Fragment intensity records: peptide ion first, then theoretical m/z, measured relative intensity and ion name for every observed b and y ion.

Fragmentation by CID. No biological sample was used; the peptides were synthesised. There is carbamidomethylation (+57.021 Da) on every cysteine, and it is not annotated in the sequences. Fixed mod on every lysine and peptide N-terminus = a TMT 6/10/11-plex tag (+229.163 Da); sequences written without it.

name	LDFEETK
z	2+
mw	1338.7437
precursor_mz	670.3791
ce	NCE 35
m/z;Relative intensity;ion
343.254;1801;b_1
376.276;1700;y_1
458.281;10000;b_2
477.323;3999;y_2
605.350;1400;b_3
606.366;3601;y_3
734.392;2800;b_4
735.409;2500;y_4
863.435;3101;b_5
882.477;9199;y_5
964.482;900;b_6
997.504;3401;y_6

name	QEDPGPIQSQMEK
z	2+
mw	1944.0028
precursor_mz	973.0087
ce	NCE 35
m/z;Relative intensity;ion
358.229;600;b_1
376.276;700;y_1
487.271;1200;b_2
505.318;400;y_2
602.298;10000;b_3
636.359;300;y_3
672.363;300;y_10^2
699.351;100;b_4
756.373;300;b_5
764.417;200;y_4
851.449;800;y_5
853.425;100;b_6
979.508;200;y_6
1094.568;300;b_8
1189.645;400;y_8
1246.666;200;y_9
1309.659;100;b_10
1343.719;8101;y_10
1440.699;300;b_11
1458.746;400;y_11
1569.742;200;b_12
1587.789;200;y_12

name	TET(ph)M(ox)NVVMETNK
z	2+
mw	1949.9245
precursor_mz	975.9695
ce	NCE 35
m/z;Relative intensity;ion
331.218;1304;b_1
376.276;5000;y_1
460.260;4565;b_2
475.763;435;y_6^2
490.319;2609;y_2
525.297;870;y_7^2
582.318;1087;y_8^2
591.366;4130;y_3
641.274;652;b_3
720.409;5218;y_4
746.343;652;y_10^2
788.310;8259;b_4
810.864;1522;y_11^2
851.449;7611;y_5
902.353;3697;b_5
950.518;10000;y_6
1001.421;2826;b_6
1049.586;3262;y_7
1100.490;3044;b_7
1163.629;3262;y_8
1231.530;1740;b_8
1310.665;7394;y_9
1360.573;2174;b_9
1491.679;1304;y_10
1575.663;1087;b_11
1620.721;217;y_11